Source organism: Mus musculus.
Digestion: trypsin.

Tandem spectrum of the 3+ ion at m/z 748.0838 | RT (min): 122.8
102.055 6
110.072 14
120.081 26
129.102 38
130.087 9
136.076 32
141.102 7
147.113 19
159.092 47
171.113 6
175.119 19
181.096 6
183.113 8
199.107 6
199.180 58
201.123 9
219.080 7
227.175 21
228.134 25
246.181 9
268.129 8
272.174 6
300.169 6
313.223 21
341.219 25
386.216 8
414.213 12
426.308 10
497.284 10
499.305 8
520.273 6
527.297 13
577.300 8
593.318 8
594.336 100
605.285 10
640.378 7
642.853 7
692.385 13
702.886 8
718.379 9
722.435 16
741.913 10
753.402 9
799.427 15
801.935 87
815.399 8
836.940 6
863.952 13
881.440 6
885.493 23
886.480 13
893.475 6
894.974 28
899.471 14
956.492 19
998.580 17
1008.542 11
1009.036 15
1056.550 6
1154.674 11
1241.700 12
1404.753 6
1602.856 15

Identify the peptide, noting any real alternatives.
ILGGLWPTYSGVLYKPPPQR 99%

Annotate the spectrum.
m/z 175.119: y1
m/z 497.284: y4
m/z 594.336: y5
m/z 722.435: y6
m/z 885.493: y7
m/z 998.580: y8
m/z 1154.674: y10
m/z 1241.700: y11
m/z 1404.753: y12
m/z 702.886: y12++
m/z 753.402: y13++
m/z 1602.856: y14
m/z 801.935: y14++
m/z 894.974: y15++
m/z 1008.542: y18++
m/z 227.175: b2
m/z 341.219: b4
m/z 640.378: b6
m/z 199.180: a2
m/z 313.223: a4
m/z 171.113: internal LG
m/z 181.096: internal PT-H2O
m/z 199.107: internal PT
m/z 228.134: internal LGG
m/z 272.174: internal LW-CO
m/z 300.169: internal LW
m/z 414.213: internal GGLW
m/z 136.076: imm(Y)
m/z 159.092: imm(W)
m/z 1009.036: y18++ iso1